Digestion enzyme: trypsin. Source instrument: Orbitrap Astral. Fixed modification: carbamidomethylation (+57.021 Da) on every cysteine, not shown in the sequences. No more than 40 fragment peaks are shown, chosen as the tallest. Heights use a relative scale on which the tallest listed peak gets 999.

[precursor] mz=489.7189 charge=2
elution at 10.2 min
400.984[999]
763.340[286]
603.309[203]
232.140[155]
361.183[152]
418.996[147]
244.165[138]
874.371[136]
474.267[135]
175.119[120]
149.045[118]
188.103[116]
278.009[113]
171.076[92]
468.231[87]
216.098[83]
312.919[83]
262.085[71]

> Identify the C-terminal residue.
It is arginine (R).

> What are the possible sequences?
NTCEIEGR - 99%

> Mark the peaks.
ion	m/z
y1	175.119
a2	188.103
b2	216.098
y2	232.140
y3	361.183
y4	474.267
y5	603.309
y6	763.340